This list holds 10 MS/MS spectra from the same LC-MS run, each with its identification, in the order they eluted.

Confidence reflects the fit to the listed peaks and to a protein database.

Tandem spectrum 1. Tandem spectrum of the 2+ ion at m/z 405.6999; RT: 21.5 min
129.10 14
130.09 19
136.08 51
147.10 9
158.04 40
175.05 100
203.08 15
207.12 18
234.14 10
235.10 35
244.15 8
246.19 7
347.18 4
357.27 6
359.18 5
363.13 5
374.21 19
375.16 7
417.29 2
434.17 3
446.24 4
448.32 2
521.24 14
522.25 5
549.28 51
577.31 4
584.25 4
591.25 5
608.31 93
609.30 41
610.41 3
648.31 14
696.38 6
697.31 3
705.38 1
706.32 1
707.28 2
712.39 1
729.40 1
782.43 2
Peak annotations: y2 246.19, y3 374.21, y4 521.24, y5 608.31, y6 707.28, b2 203.08, y3-17 357.27, y5-17 591.25, a2 or y1 175.05, y4 M+1 522.25, y5 M+1 609.30
Peptide: CVSFQAR - 0.90

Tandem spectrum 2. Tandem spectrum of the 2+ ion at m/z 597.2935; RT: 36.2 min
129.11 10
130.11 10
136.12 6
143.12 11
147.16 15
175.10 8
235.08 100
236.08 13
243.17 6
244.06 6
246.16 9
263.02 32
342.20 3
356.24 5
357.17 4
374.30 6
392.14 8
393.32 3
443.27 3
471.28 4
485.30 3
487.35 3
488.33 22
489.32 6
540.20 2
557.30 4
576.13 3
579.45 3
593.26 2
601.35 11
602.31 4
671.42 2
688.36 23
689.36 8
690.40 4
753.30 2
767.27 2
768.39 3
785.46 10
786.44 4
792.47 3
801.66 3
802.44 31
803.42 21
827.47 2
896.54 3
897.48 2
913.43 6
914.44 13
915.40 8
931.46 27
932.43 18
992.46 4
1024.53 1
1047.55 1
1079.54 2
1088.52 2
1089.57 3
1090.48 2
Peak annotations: y1 175.10, y2 246.16, y3 374.30, y4 488.33, y5 601.35, b2 235.08, b6 593.26, y3-18 356.24, b7-18 688.36, b8-18 802.44, b9-17 931.46, a8 792.47, y4 M+1 489.32, y5 M+1 602.31, b7-18 M+1 689.36, b9-17 M+1 932.43
Peptide: CMGTVTLNQAR - 0.85

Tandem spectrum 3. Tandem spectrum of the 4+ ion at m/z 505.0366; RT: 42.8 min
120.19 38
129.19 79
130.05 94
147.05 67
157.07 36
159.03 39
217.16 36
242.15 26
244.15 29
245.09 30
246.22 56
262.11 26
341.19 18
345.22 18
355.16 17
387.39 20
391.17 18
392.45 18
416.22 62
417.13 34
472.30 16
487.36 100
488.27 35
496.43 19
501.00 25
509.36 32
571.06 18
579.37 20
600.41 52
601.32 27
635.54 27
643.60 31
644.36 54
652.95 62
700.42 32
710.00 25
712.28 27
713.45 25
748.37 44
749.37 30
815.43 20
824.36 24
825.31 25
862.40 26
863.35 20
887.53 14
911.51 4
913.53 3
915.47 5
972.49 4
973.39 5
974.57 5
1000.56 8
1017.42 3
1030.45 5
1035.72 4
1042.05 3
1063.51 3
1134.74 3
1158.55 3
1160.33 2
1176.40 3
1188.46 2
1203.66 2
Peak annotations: y1 147.05, y2 246.22, y3 345.22, y4 416.22, y5 487.36, y5(2+) 244.15, y6 600.41, y7 713.45, y9(2+) 501.00, b9 1017.42, b9(2+) 509.36, b10 1203.66, b11(2+) 652.95, y1-18 129.19, y1-17 130.05, b12-18(2+) 700.42, immonium W 159.03, y5 M+1 488.27, y6 M+1 601.32
Peptide: KGKPEPNHEWTLLAAVVK - 0.99

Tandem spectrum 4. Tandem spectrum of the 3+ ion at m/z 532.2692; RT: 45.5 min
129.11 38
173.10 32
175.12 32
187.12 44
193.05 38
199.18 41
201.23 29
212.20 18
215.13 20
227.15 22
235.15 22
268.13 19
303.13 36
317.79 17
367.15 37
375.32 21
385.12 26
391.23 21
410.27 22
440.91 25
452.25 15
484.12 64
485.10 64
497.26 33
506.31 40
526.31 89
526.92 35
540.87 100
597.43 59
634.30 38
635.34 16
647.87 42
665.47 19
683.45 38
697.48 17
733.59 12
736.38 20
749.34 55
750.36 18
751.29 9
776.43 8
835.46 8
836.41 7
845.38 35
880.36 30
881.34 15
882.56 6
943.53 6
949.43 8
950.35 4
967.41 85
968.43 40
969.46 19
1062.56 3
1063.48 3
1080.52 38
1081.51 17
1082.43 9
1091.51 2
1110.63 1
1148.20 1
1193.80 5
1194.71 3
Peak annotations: y1 175.12, y3 391.23, y4 506.31, y5 634.30, y6 749.34, y6(2+) 375.32, y7 880.36, y7(2+) 440.91, y8 967.41, y8(2+) 484.12, y9 1080.52, y9(2+) 540.87, y10(2+) 597.43, y11(2+) 647.87, y12(2+) 683.45, y8-18 949.43, y9-18 1062.56, b4-17 385.12, b5-18 497.26, b9-18 943.53, precursor-18(3+) 526.31, y5 M+1 635.34, y6 M+1 750.36, y7 M+1 881.34, y8 M+1 968.43, y9 M+1 1081.51
Peptide: QTATILSMDKDCLR - 0.90

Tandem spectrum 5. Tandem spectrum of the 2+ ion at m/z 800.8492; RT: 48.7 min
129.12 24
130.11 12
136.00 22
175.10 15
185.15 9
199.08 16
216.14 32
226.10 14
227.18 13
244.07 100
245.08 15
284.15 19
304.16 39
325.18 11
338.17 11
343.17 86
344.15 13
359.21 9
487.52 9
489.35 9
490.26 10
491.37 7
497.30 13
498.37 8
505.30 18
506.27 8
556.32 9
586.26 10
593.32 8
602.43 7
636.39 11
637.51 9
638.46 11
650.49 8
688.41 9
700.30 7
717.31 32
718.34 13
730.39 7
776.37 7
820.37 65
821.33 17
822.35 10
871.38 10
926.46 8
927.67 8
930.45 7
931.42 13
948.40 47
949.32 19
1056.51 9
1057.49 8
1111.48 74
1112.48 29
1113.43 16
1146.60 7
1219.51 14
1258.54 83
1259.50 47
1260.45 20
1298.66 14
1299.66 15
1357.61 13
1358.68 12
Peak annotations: y1 175.10, y4 505.30, y6 717.31, y7 820.37, y8 948.40, y9 1111.48, y9(2+) 556.32, y10 1258.54, y11 1357.61, b2 244.07, b3 343.17, b4 490.26, y5-18 602.43, y6-17 700.30, y8-18 930.45, y8-17 931.42, b2-18 226.10, b3-18 325.18, b5-17 636.39, a2 216.14, y3-18 or y6(2+) 359.21, immonium Y 136.00, y4 M+1 506.27, y6 M+1 718.34, y7 M+1 821.33, y8 M+1 949.32, y9 M+1 1112.48, y10 M+1 1259.50, y11 M+1 1358.68
Peptide: NEVFYQCPDQMAR - 0.90

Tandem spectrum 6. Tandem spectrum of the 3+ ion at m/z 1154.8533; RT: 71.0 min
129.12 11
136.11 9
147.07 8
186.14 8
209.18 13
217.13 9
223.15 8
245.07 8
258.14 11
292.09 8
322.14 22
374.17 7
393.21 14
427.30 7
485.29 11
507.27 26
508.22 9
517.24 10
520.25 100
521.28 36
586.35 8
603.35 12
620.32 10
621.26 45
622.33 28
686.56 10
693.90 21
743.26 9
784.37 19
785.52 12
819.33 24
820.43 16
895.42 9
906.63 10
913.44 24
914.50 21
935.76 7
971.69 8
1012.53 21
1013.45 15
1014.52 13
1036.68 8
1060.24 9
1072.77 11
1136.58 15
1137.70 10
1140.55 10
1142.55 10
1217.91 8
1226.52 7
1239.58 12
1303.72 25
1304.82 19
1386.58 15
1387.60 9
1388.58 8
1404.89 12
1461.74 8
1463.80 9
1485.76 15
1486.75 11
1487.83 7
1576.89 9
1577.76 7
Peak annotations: y1 147.07, y4 520.25, y5 621.26, y6 784.37, y7 913.44, y8 1012.53, y9 1140.55, y10 1303.72, y12 1461.74, b2 209.18, b3 322.14, b4 393.21, b5 507.27, b9 819.33, b12 1136.58, b13 1239.58, b13(2+) 620.32, b14(2+) 693.90, b15 1485.76, b15(2+) 743.26, b24(2+) 1226.52, y1-18 129.12, y2-18 258.14, y5-18 603.35, y7-18 895.42, b6-18 586.35, b14 or y25(2+) 1386.58, immonium Y 136.11, b5 M+1 508.22, y4 M+1 521.28, y6 M+1 785.52, b9 M+1 820.43, y8 M+1 1013.45, b12 M+1 1137.70, y10 M+1 1304.82, b15 M+1 1486.75
Peptide: AHIANPSGASTECFVTDNADGTYQVEYTPFEK - 0.90

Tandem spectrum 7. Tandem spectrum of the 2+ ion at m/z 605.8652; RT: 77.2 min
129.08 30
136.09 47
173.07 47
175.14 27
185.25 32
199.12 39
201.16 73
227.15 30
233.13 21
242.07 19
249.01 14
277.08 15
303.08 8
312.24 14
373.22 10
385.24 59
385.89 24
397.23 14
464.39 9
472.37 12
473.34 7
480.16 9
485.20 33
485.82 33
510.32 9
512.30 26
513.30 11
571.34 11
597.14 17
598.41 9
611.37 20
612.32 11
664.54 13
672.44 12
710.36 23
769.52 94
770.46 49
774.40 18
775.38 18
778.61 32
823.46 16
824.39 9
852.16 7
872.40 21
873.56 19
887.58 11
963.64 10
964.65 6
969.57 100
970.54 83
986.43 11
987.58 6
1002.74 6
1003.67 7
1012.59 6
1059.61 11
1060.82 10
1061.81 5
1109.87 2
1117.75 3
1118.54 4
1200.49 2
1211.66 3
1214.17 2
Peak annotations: y3 373.22, y4 472.37, y5 571.34, y6 672.44, y7 769.52, y7(2+) 385.24, y8 872.40, y9 969.57, y9(2+) 485.20, b2 129.08, b3 242.07, precursor-18(2+) 597.14, y7 M+1 770.46
Peptide: AGIPCPTVVLLK - 0.90

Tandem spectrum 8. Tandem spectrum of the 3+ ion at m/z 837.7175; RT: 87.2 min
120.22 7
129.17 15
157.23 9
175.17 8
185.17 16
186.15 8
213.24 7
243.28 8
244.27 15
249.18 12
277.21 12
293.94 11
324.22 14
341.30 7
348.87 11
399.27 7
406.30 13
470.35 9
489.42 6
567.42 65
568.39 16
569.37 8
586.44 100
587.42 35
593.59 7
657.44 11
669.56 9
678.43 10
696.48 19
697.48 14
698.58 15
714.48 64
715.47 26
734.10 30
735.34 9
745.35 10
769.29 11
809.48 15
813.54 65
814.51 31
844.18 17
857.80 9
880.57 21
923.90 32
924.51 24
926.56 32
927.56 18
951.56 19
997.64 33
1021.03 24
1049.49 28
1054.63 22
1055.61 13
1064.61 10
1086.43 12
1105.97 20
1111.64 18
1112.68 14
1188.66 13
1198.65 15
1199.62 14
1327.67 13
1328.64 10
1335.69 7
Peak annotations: y1 175.17, y17(2+) 1086.43, b3 341.30, b16(2+) 997.64, b3-17 324.22
Peptide: KPDCYYSIGRENYNQYDLNR - 0.90

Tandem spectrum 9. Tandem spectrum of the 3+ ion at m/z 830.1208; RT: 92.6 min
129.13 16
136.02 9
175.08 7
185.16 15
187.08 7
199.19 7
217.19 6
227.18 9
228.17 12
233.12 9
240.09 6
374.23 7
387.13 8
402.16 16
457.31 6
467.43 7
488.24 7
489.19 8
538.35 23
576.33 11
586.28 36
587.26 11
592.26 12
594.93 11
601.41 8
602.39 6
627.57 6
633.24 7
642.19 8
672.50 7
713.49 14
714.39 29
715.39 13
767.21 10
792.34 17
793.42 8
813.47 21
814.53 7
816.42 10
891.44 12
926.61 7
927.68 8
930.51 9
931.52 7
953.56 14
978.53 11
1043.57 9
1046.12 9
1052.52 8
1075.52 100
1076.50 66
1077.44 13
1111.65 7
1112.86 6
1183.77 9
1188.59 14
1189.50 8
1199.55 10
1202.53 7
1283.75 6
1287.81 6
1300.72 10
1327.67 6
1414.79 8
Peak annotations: y4 402.16, y5 489.19, y6 576.33, y8 792.34, y9 891.44, y10 978.53, y11 1075.52, y11(2+) 538.35, y12 1188.59, y12(2+) 594.93, y13 1287.81, b7 816.42, b8 930.51, b9 1043.57, b11(2+) 601.41, b12 1300.72, y1-18 129.13, y15-18(2+) 714.39, b12-17 1283.75, y12-18(2+) or y12-17(2+) 586.28, immonium Y 136.02, y8 M+1 793.42, y11 M+1 1076.50, y12 M+1 1189.50
Peptide: LSKNPYLNLASVLPSVCLSSPASK - 0.90

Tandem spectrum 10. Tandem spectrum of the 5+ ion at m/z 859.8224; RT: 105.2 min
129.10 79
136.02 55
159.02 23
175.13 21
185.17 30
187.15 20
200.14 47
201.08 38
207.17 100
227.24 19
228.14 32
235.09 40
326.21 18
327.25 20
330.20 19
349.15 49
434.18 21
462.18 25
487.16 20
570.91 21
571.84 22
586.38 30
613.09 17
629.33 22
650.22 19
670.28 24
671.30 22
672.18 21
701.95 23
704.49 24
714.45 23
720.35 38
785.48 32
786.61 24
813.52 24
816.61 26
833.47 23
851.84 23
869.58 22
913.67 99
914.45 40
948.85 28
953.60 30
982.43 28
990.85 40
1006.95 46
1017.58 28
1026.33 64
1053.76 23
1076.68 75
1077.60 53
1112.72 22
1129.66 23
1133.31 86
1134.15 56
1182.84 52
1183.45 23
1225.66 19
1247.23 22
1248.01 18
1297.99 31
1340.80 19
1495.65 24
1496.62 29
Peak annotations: y6 670.28, y13 1495.65, y19(2+) 1076.68, y21(2+) 1182.84, y22(2+) 1247.23, y23(2+) 1297.99, b2 235.09, b3 349.15, b3(2+) 175.13, b4 462.18, b15(2+) 851.84, y1-18 129.10, a2 207.17, a4 434.18, y20(2+) or y10 1133.31, immonium Y 136.02
Peptide: SFNIVDIKPANMEELTEVITAAEFHPHQCNVFVYSSSK - 0.90

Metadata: The sample comes from Homo sapiens. The study asks whether the two splice isoforms of CDC42, the ubiquitous (CDC42u) and the brain isoform (CDC42b), bind different partners. GFP-tagged constitutively active forms of each isoform, and a GFP-only control, were expressed in HEK cells and pulled down with GFP-Trap beads. Co-precipitated proteins were identified by LC-MS/MS with 4 replicates per condition. GFP-Trap pull-down from transfected HEK cell lysates, on-bead trypsin/LysC digestion, C18 StageTip desalting; nanoLC C18 50 cm, 100 min gradient, Orbitrap Fusion with HCD and ion-trap MS/MS; Sequest HT/Proteome Discoverer search results (.msf). The sample: strain: HEK; material: cell lysate; extract: GFP-Trap immunoprecipitation, on-bead trypsin/LysC digest; time: 2 days after transfection. The protease used was trypsin. The fragmentation method was HCD, and the measurements were made on Orbitrap Fusion. Fragment masses are of low resolution, good to about 0.5 m/z.